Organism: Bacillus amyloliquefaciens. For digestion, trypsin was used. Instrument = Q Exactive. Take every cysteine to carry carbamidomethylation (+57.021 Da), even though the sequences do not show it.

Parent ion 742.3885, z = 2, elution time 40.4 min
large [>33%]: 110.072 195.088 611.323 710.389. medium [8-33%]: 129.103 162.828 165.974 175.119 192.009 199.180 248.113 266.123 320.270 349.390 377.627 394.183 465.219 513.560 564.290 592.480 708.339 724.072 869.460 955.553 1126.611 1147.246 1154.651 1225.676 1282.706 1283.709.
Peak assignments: 175.12 y1 +R | 708.34 y6 | 195.09 b2 +HG | 266.12 b3 +A | 394.18 b4 +Q | 465.22 b5 +A | 564.29 b6 +V | 955.55 y9-CH4SO | 1154.65 y11-CH4SO | 1282.71 y13-CH4SO | 248.11 b3-H2O | 710.39 prec-CH4SO 2+ | 110.07 immonium H | 1283.71 y13-CH4SO iso1
Candidates:
* HGAQAVLVGESLM[Oxidation]R: confident
Molecular formula: C62H106N20O20S; Monoisotopic mass: 1482.7613 Da; Explained intensity: 67%; Cleavages seen: 7 of 13; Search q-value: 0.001; Protein's organism: Bacillus amyloliquefaciens